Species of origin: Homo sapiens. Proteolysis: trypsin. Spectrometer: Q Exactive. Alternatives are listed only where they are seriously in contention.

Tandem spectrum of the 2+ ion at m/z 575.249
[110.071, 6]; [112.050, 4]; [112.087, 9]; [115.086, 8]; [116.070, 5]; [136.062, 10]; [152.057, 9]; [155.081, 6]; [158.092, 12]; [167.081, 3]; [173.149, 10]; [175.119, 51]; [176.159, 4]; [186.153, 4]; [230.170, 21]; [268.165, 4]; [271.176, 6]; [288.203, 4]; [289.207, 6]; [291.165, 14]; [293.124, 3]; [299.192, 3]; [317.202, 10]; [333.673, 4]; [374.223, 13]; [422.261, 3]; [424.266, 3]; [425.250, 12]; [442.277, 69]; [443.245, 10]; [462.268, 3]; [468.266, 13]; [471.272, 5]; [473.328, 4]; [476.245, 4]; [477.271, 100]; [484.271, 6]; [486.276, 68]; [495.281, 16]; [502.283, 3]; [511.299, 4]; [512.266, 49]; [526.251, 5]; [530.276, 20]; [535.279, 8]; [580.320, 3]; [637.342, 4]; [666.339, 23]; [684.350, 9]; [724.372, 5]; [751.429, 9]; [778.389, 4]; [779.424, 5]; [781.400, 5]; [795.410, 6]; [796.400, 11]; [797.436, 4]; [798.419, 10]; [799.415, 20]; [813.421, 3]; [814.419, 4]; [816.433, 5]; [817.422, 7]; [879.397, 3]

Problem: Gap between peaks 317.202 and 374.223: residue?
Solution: They sit 57.021 apart, and that matches glycine (G) (residue mass 57.021).

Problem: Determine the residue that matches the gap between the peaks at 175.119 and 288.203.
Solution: A residue mass of 113.084, that of leucine or isoleucine (L/I), matches the observed gap of 113.084.

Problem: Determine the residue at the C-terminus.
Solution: Arginine, written R.

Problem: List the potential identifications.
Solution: (+229.16)-SGS(+79.97)S(+79.97)PGLR
ID confidence: near certain, 98%

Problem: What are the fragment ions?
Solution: 442.277: y4 | 175.119: y1 | 230.170: tag ion | 374.223: b2 | 425.250: y4-NH3 | 158.092: y1-NH3 | 443.245: b3-H3PO4 | 317.202: b1 | 112.087: immonium R-NH3 | 289.207: a1 | 271.176: y2-NH3 | 511.299: y5-H3PO4 | 288.203: y2 | 268.165: int(PGL) | 424.266: y4-H2O

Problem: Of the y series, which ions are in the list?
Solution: y1, y2 and y4.

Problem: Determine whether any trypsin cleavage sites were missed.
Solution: Count: 0.